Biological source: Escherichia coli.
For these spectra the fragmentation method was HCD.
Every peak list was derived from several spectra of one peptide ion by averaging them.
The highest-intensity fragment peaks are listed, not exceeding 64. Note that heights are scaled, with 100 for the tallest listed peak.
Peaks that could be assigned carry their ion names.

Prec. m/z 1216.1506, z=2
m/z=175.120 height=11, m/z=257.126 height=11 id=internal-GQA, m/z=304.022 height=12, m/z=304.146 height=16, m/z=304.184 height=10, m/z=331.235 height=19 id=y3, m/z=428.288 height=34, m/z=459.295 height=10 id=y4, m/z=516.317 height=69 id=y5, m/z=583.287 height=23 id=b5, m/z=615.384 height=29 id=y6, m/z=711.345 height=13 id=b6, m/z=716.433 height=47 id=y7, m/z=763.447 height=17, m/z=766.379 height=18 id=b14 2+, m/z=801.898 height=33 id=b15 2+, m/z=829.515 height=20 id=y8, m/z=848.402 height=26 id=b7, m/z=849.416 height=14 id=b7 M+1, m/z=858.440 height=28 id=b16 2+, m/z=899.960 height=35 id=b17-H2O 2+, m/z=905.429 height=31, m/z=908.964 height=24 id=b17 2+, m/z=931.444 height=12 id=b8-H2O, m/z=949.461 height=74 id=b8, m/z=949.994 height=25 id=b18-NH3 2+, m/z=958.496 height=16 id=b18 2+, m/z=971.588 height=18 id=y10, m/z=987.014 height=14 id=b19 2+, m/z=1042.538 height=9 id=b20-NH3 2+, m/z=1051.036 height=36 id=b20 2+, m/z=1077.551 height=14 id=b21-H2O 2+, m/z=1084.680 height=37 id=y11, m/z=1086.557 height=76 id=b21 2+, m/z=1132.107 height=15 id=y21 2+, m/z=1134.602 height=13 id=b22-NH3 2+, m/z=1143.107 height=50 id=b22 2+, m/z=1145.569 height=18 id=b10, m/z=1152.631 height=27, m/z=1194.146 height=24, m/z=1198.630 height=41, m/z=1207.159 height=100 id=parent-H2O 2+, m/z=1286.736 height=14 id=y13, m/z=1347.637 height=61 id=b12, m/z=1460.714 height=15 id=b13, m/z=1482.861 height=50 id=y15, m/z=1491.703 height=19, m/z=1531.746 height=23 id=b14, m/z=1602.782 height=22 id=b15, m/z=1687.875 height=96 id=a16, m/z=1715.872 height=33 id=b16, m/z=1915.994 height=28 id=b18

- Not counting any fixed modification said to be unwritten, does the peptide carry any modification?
  No reportable modification.

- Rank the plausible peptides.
    APREEQHTPVSDIAALTVGQALK [99%]

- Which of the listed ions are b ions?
  b5, b6, b7, b8, b10, b12, b13, b14, b15, b16, b17, b18, b19, b20, b21 and b22.